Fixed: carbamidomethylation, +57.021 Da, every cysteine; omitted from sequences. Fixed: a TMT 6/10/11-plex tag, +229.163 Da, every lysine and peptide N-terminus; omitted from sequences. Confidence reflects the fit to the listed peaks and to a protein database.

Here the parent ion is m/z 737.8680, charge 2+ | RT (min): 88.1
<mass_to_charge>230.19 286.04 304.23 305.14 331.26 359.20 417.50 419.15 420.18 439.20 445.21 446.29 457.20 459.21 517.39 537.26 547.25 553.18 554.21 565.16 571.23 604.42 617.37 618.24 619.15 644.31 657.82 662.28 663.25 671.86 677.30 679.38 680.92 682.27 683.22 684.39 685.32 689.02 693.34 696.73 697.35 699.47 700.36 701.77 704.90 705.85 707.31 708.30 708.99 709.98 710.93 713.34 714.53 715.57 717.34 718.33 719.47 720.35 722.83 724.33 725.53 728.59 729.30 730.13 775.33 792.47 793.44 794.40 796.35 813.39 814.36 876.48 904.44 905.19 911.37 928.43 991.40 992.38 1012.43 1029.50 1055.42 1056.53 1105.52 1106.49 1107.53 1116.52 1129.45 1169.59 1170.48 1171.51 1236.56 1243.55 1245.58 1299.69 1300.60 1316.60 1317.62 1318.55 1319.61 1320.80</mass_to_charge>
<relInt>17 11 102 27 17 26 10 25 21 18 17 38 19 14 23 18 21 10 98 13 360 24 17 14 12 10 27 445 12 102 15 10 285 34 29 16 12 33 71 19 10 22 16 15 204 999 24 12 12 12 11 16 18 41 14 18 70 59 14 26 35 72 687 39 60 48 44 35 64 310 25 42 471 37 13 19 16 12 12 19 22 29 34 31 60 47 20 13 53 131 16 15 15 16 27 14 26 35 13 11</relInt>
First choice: ESTDLEPGAGRN
Reliability: confident, 99%
Calculated mass: 1473.7262 Da; Cleavages seen: 8 of 11; Residues the ladder does not order: P7-A9, G10-R11
Fragment matches:
571.23  y6+
813.39  y8+
1116.52  y11+
359.20  b1+
446.29  b2+
547.25  b3+
662.28  b4+
775.33  b5+
904.44  b6+
1129.45  b9+
671.86  b11++
554.21  y6-NH3+
682.27  y7-H2O+
796.35  y8-NH3+
876.48  a6+
729.30  p-H2O++
663.25  b4+ isotope
814.36  y8+ isotope

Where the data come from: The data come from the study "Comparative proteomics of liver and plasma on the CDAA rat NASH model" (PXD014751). The material is from Rattus norvegicus. Recorded for this sample: strain: Han Wistar (RjHan:WI); time: 12 weeks on diet; diet: CDAA and CSAA animals mixed in one TMT plex. The protein sample was treated with trypsin for digestion. The spectra come from Orbitrap Fusion Lumos, and fragmentation was by CID. The fragment scans are low resolution (about ±0.5 m/z).